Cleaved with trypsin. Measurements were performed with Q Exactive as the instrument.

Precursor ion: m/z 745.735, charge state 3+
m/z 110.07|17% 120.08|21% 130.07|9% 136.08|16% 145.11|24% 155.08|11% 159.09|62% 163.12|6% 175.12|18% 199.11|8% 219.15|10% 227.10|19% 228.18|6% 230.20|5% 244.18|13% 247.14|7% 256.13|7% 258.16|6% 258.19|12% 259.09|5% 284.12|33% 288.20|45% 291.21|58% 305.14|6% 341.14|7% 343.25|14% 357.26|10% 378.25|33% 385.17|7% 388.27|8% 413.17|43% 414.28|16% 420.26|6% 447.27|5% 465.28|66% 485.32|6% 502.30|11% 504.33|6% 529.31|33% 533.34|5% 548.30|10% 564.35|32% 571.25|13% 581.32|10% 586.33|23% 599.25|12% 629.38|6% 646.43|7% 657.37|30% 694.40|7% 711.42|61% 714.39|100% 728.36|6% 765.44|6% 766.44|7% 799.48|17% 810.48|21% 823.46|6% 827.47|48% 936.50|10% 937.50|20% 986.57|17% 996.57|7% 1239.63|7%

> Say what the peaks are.
120.08 = Imm-F, 145.11 = cleaved tag, 155.08 = internal PG, 159.09 = Imm-W, 219.15 = internal VF-CO, 244.18 = b1, 247.14 = internal VF, 259.09 = internal EE, 284.12 = internal PGE, 291.21 = y1, 343.25 = b2, 378.25 = y2, 413.17 = internal PGEE, 414.28 = b3, 447.27 = y3-H2O, 465.28 = y3, 529.31 = b4, 564.35 = y4, 586.33 = b5, 599.25 = internal PGEEW, 629.38 = a6, 657.37 = b6, 711.42 = y5, 714.39 = b7, 799.48 = a8, 810.48 = y6, 827.47 = b8, 996.57 = y7, 1239.63 = b12

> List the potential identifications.
* [iTRAQ4plex]-VVADGAGLPGEEWVFVSSK[iTRAQ4plex] (0.99)

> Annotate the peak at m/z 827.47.
Peak at m/z 827.47, assigned b8: the first 8 residues (VVADGAGL), charge 1+.

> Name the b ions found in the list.
b1, b2, b3, b4, b5, b6, b7, b8 and b12.